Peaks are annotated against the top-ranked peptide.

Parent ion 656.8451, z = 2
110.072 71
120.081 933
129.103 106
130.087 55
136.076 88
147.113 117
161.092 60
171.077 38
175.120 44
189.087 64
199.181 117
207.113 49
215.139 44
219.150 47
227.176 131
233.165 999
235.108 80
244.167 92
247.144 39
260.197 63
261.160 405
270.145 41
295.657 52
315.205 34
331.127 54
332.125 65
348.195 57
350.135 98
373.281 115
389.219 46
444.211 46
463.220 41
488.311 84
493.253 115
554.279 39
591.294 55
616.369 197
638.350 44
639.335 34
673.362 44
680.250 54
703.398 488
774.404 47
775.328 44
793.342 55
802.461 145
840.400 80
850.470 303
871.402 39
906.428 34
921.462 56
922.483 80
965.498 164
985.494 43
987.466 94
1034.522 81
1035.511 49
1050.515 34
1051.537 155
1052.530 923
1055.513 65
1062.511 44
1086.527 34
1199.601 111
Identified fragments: F immonium 120.081 | y1-H2O 129.103 | y1-NH3 130.087 | y1 147.113 | int. LL-CO 199.181 | int. FS-CO 207.113 | int. LL 227.176 | a2 233.165 | int. FS 235.108 | y2 260.197 | b2 261.160 | int. SGAD 331.127 | int. FSN[Deamidated]-H2O 332.125 | b3 348.195 | int. FSN[Deamidated] 350.135 | y3 373.281 | b4 463.220 | y4 488.311 | y11-H2O(2+) 591.294 | y6 616.369 | y7 703.398 | y8 850.470 | y9 965.498 | y10-H2O 1034.522 | y10-NH3 1035.511 | y10 1052.530 | y11 1199.601
Sequence: LFSN[Deamidated]FSGADLLK (99%)
Chemical formula: C61H93N13O19
Calculated monoisotopic mass: 1311.6711 Da
Precursor error: +3.5 ppm
Intensity explained: 73%
Source protein: Upstream-binding protein 1 (UBP1, Q9NZI7)
Precursor neutral mass: 1311.676 Da
Order not fixed by the main ion series: G7-A8

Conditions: Organism of origin: Homo sapiens. Enzyme used for proteolysis: trypsin. Ion dissociation was performed by HCD.